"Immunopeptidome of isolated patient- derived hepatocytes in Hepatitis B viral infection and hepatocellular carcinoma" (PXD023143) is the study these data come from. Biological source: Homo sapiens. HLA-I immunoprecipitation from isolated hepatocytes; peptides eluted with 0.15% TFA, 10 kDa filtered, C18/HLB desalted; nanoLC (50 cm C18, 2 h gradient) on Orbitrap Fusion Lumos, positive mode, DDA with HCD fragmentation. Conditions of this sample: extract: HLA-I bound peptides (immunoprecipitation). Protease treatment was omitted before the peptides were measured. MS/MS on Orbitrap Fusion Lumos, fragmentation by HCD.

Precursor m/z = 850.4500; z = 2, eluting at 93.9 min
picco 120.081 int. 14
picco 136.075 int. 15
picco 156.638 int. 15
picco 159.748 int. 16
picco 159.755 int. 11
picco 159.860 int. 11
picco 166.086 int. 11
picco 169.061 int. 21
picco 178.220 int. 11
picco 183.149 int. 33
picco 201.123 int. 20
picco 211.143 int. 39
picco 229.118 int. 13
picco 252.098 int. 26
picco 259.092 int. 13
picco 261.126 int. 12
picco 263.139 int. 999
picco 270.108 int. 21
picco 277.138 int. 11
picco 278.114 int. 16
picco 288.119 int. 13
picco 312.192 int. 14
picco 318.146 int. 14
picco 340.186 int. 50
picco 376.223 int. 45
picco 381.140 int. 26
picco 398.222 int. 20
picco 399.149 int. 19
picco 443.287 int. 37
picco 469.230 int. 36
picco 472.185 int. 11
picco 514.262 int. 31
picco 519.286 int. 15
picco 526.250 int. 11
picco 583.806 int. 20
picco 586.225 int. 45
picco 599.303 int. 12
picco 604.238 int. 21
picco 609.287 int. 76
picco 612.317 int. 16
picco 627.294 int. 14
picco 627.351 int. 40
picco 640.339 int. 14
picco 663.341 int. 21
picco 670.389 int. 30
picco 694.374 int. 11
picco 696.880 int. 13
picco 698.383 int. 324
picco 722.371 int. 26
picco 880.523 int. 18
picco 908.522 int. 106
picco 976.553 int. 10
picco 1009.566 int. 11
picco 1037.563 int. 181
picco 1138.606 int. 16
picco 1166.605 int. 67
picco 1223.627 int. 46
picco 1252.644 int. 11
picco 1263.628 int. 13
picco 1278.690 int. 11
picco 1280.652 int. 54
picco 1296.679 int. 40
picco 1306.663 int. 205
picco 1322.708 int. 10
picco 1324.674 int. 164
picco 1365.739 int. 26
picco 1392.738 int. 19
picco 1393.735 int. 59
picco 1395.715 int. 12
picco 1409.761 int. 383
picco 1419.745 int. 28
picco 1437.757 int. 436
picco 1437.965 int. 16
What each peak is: y1+ 166.086 | y2+ 263.139 | y3+ 376.223 | y6+ 663.341 | b2+ 229.118 | b4+ 514.262 | b5+ 627.351 | b6+ 698.383 | b7++ 398.222 | b8+ 908.522 | b9+ 1037.563 | b9++ 519.286 | b10+ 1166.605 | b10++ 583.806 | b11+ 1223.627 | b11++ 612.317 | b12+ 1324.674 | b13+ 1437.757 | b12-H2O+ 1306.663 | b13-H2O+ 1419.745 | a2+ 201.123 | a6+ 670.389 | a8+ 880.523 | a9+ 1009.566 | a10+ 1138.606 | a12+ 1296.679 | a13+ 1409.761 | internal-PL-CO 183.149 | internal-PL 211.143 | internal-EE 259.092 | internal-EGT-H2O 270.108 | internal-EGT 288.119 | internal-TLP 312.192 | internal-PLE 340.186 | internal-PLEE 469.230 | internal-PLEEG 526.250 | internal-PLEEGT 627.294 | F immonium 120.081
Call: DIERIAPLEEGTLPF
ID confidence: 0.99
Also possible: none found
Monoisotopic mass: 1698.8829 Da | Matched intensity: 83% | Bond coverage: 12 of 14 | Protein's organism: Homo sapiens